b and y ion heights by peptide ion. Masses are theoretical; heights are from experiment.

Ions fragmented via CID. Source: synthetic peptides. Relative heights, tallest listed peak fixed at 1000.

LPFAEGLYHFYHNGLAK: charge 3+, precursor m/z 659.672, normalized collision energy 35
211.144: 241 b2
218.150: 68 y2
320.182: 60 y6^2
331.234: 12 y3
358.213: 184 b3
388.255: 46 y4
429.250: 135 b4
475.248: 356 y8^2
502.298: 242 y5
543.778: 298 y9^2
558.292: 289 b5
588.298: 497 b10^2
615.314: 112 b6
625.309: 583 y10^2
639.357: 502 y6
669.830: 24 b11^2
681.851: 290 y11^2
728.398: 105 b7
738.359: 222 b12^2
795.380: 50 b13^2
802.421: 1000 y7
891.461: 262 b8
949.489: 588 y8
1028.520: 174 b9
1086.548: 169 y9
1175.588: 12 b10
1249.611: 49 y10
1419.717: 4 y12
1646.775: 5 b14

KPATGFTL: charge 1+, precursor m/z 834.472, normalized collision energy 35
233.150: 5 y2
297.192: 86 b3
380.218: 110 y3
398.240: 124 b4
437.239: 39 y4
455.261: 127 b5
538.287: 178 y5
602.330: 1000 b6
609.324: 220 y6
703.377: 852 b7
706.377: 808 y7

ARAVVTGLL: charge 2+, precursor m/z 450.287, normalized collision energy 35
132.102: 52 y1
228.146: 9 b2
245.186: 67 y2
249.163: 1 b5^2
299.183: 5 b3
299.687: 5 b6^2
302.207: 86 y3
328.198: 46 b7^2
384.740: 1000 b8^2
398.251: 69 b4
403.255: 265 y4
497.319: 323 b5
502.324: 68 y5
598.367: 177 b6
601.392: 5 y6
655.389: 221 b7
672.429: 25 y7
768.473: 437 b8

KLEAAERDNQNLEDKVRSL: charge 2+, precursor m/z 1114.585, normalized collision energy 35
371.229: 6 b3
375.235: 22 y3
442.266: 5 b4
474.303: 21 y4
513.303: 10 b5
514.262: 6 b9^2
537.301: 1 y9^2
578.291: 1 b10^2
601.330: 1 y10^2
602.398: 860 y5
635.313: 5 b11^2
642.346: 46 b6
658.352: 7 y11^2
691.855: 7 b12^2
717.425: 193 y6
756.376: 37 b13^2
793.916: 113 y13^2
798.447: 70 b7
813.890: 24 b14^2
846.468: 34 y7
858.437: 13 y14^2
877.937: 15 b15^2
893.956: 20 y15^2
913.474: 617 b8
927.471: 46 b16^2
929.474: 380 y16^2
959.552: 56 y8
993.996: 66 y17^2
1005.522: 225 b17^2
1027.517: 86 b9
1049.038: 199 b18^2
1050.538: 94 y18^2
1073.595: 48 y9
1155.575: 40 b10
1201.654: 32 y10
1269.618: 52 b11
1315.696: 553 y11
1382.702: 34 b12
1430.723: 95 y12
1511.745: 200 b13
1586.824: 36 y13
1626.772: 1000 b14
1715.867: 2 y14
1754.867: 18 b15
1853.935: 12 b16
1857.941: 1 y16

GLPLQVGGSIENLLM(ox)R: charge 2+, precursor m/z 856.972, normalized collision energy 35
268.166: 4 b3
322.154: 9 y2
381.250: 18 b4
435.238: 36 y3
496.266: 7 y8^2
509.308: 25 b5
548.323: 16 y4
553.287: 5 y10^2
602.821: 8 y11^2
608.377: 123 b6
662.365: 51 y5
665.398: 39 b7
666.851: 32 y12^2
722.420: 96 b8
723.393: 20 y13^2
771.919: 1000 y14^2
791.408: 138 y6
809.452: 39 b9
828.461: 92 y15^2
904.492: 73 y7
922.536: 38 b10
991.524: 54 y8
1048.546: 77 y9
1051.578: 30 b11
1105.567: 330 y10
1165.621: 12 b12
1204.635: 118 y11
1278.705: 25 b13
1332.694: 37 y12
1391.789: 13 b14
1445.778: 6 y13
1538.825: 21 b15
1542.831: 4 y14

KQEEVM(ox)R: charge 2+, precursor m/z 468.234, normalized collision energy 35
175.119: 69 y1
257.161: 27 b2
258.127: 130 b4^2
386.203: 143 b3
404.187: 142 y6^2
421.223: 123 y3
515.246: 117 b4
550.265: 262 y4
614.314: 126 b5
679.308: 715 y5
807.367: 1000 y6

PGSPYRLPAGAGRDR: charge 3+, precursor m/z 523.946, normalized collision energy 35
155.081: 21 b2
175.119: 115 y1
223.627: 1 y3^2
242.114: 58 b3
252.138: 5 y4^2
287.656: 7 y5^2
290.146: 13 y2
316.167: 18 y6^2
329.669: 14 b6^2
339.166: 3 b4
351.686: 3 y7^2
386.211: 18 b7^2
400.212: 51 y8^2
434.737: 10 b8^2
446.247: 12 y3
456.754: 62 y9^2
470.256: 25 b9^2
502.230: 23 b5
503.268: 33 y4
534.285: 5 b11^2
534.805: 7 y10^2
562.796: 3 b12^2
574.306: 7 y5
616.336: 7 y11^2
631.327: 20 y6
640.847: 66 b13^2
658.331: 24 b6
664.863: 42 y12^2
698.360: 1000 b14^2
702.364: 10 y7
708.379: 107 y13^2
736.889: 37 y14^2
771.415: 25 b7
799.417: 8 y8
868.468: 1 b8
912.501: 2 y9
939.505: 10 b9
996.526: 5 b10
1067.563: 3 b11
1068.602: 1 y10
1124.585: 1 b12
1280.686: 1 b13

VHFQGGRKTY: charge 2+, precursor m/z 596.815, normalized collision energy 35
182.081: 6 y1
237.135: 577 b2
283.129: 26 y2
285.145: 19 b5^2
313.656: 1 b6^2
384.203: 308 b3
391.706: 5 b7^2
405.217: 3 y7^2
411.224: 32 y3
455.754: 166 b8^2
478.751: 177 y8^2
506.278: 465 b9^2
512.262: 97 b4
547.281: 728 y9^2
567.325: 22 y4
569.283: 34 b5
624.346: 39 y5
626.305: 11 b6
681.368: 278 y6
782.406: 53 b7
809.426: 310 y7
910.501: 55 b8
956.495: 1000 y8
1011.548: 2 b9
1093.554: 2 y9

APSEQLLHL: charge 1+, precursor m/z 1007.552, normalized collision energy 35
382.245: 25 y3
385.172: 9 b4
495.329: 58 y4
513.230: 36 b5
623.388: 73 y5
626.314: 131 b6
739.398: 315 b7
752.430: 91 y6
839.462: 241 y7
876.457: 1000 b8
936.515: 21 y8

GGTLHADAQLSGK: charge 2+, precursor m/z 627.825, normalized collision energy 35
204.134: 49 y2
216.098: 58 b3
291.166: 164 y3
302.177: 6 y6^2
326.656: 1 b7^2
329.182: 23 b4
362.175: 1 b8^2
395.209: 2 y8^2
404.250: 108 y4
426.204: 6 b9^2
463.738: 871 y9^2
466.241: 347 b5
482.746: 11 b10^2
520.280: 222 y10^2
526.262: 10 b11^2
532.309: 52 y5
537.278: 234 b6
570.804: 105 y11^2
599.315: 43 y12^2
603.346: 325 y6
652.305: 232 b7
718.373: 393 y7
723.342: 74 b8
789.410: 1000 y8
851.401: 154 b9
926.469: 736 y9
964.485: 240 b10
1039.553: 24 y10
1051.517: 126 b11
1108.538: 63 b12
1140.601: 2 y11